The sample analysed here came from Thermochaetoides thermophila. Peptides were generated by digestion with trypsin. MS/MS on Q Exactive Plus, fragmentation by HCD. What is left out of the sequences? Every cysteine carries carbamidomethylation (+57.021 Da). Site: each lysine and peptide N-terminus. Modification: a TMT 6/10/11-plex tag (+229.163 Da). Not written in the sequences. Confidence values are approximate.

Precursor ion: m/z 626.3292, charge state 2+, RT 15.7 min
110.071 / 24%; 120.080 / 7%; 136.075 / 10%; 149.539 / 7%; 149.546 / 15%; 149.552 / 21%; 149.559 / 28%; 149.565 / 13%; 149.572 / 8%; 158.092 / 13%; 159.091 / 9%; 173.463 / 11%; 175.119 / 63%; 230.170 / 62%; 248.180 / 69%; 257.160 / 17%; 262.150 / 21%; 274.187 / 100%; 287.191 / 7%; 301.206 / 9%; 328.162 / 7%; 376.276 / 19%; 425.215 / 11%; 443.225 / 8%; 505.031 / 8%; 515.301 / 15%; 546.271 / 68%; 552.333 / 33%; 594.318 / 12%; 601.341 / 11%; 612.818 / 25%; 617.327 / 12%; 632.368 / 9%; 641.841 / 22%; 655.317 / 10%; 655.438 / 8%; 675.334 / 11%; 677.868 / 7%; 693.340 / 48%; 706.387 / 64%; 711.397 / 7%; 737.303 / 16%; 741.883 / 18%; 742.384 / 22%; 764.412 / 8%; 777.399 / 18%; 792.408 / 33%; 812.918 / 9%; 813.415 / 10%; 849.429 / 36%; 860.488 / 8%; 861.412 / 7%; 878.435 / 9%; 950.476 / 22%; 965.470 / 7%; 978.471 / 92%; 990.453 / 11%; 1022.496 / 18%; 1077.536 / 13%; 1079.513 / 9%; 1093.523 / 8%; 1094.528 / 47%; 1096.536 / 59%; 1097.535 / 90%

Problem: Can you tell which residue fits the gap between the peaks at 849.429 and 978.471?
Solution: A residue mass of 129.043, that of glutamate (E), matches the observed gap of 129.042.

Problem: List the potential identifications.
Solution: {"GSGDFVGEVR": 0.99}

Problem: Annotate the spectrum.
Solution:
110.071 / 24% unassigned; 120.080 / 7% immonium F; 136.075 / 10% unassigned; 149.539 / 7% unassigned; 149.546 / 15% unassigned; 149.552 / 21% unassigned; 149.559 / 28% unassigned; 149.565 / 13% unassigned; 149.572 / 8% unassigned; 158.092 / 13% y1-17; 159.091 / 9% unassigned; 173.463 / 11% unassigned; 175.119 / 63% y1; 230.170 / 62% tag ion; 248.180 / 69% unassigned; 257.160 / 17% y2-17; 262.150 / 21% unassigned; 274.187 / 100% y2; 287.191 / 7% b1; 301.206 / 9% unassigned; 328.162 / 7% unassigned; 376.276 / 19% unassigned; 425.215 / 11% unassigned; 443.225 / 8% y4-17; 505.031 / 8% unassigned; 515.301 / 15% unassigned; 546.271 / 68% b4; 552.333 / 33% unassigned; 594.318 / 12% unassigned; 601.341 / 11% unassigned; 612.818 / 25% unassigned; 617.327 / 12% prec-18^2+; 632.368 / 9% unassigned; 641.841 / 22% unassigned; 655.317 / 10% unassigned; 655.438 / 8% unassigned; 675.334 / 11% b5-18; 677.868 / 7% unassigned; 693.340 / 48% b5; 706.387 / 64% y6; 711.397 / 7% unassigned; 737.303 / 16% unassigned; 741.883 / 18% unassigned; 742.384 / 22% unassigned; 764.412 / 8% a6; 777.399 / 18% unassigned; 792.408 / 33% b6; 812.918 / 9% unassigned; 813.415 / 10% unassigned; 849.429 / 36% b7; 860.488 / 8% unassigned; 861.412 / 7% y8-17; 878.435 / 9% y8; 950.476 / 22% a8; 965.470 / 7% y9; 978.471 / 92% b8; 990.453 / 11% unassigned; 1022.496 / 18% unassigned; 1077.536 / 13% b9; 1079.513 / 9% unassigned; 1093.523 / 8% unassigned; 1094.528 / 47% unassigned; 1096.536 / 59% unassigned; 1097.535 / 90% unassigned

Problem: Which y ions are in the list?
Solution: y1, y2, y6, y8 and y9.

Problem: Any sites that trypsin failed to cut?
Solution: The peptide contains none.